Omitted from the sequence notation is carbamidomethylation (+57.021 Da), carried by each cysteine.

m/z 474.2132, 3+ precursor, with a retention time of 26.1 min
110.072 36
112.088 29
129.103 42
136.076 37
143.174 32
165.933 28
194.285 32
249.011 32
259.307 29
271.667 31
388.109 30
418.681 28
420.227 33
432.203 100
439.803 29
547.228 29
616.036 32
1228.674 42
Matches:
#1 YKQQNPDDPCR, probability 90%
Modifications: only the fixed ones
Elemental formula: C58H89N19O21S
Explained intensity: 35%
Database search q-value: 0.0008
Taxon: Leishmania tarentolae
Order not shown by the fragments: Y1-Q3, Q4-D7, P9-R11
Labelled peaks:
mz,ion
112.088,imm. R-17
136.076,imm. Y
420.227,b3
432.203,y3
547.228,y4

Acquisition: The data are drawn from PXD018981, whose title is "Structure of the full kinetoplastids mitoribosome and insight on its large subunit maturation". Organisms in this study: Leishmania tarentolae and Trypanosoma cruzi cruzi. Proteins were subjected to digestion with trypsin. MS2 spectra: HCD, acquired on Q Exactive.